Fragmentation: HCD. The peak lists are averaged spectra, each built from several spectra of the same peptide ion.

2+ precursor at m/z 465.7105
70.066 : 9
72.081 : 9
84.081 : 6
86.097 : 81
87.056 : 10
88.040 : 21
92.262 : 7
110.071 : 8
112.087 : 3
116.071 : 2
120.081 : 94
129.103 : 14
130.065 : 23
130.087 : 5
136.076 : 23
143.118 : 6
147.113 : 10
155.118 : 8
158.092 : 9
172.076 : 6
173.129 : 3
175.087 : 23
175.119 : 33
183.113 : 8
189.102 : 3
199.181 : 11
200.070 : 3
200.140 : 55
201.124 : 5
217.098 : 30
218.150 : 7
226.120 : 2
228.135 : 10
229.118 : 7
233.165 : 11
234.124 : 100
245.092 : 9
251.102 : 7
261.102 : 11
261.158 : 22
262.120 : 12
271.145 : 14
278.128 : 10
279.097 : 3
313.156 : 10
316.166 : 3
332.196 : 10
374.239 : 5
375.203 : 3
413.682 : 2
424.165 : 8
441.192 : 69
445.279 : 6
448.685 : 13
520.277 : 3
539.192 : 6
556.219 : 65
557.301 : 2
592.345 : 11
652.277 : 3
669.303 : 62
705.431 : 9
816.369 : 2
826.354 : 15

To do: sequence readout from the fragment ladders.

The precursor, m/z 465.7105 with charge state 2+, has neutral mass 929.406 Da.

For the y series, read from the C-terminus and start from water plus a proton (19.018):
y1 175.119: +156.101 = R
y2 278.128: +103.009 = C
y3 441.192: +163.064 = Y
y4 556.219: +115.027 = D
y5 669.303: +113.084 = L/I
y6 816.369: +147.066 = F
Subtracting the last y ion from MH+: 114.04 = N

b series (read from the N-terminus; start 1.007, a proton):
b2 262.120: +261.113 = a gap, perhaps F + N
b3 375.203: +113.083 = L/I

Matched to NFLDYCR, 929.407 Da calc. The ladders do not distinguish L from I.

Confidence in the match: 99%
Annotated peaks: {"immonium L/I": 86.097, "a1": 87.056, "immonium D": 88.040, "immonium R-NH3": 112.087, "immonium F": 120.081, "immonium Y": 136.076, "y1-NH3": 158.092, "y1": 175.119, "int. LD-CO": 201.124, "int. LD": 229.118, "int. FL-CO": 233.165, "a2": 234.124, "b2-NH3": 245.092, "int. DY-CO": 251.102, "y2-NH3": 261.102, "int. FL": 261.158, "b2": 262.120, "y2": 278.128, "int. DY": 279.097, "b3": 375.203, "y3-NH3": 424.165, "y3": 441.192, "y4-NH3": 539.192, "y4": 556.219, "y5-NH3": 652.277, "y5": 669.303, "y6": 816.369}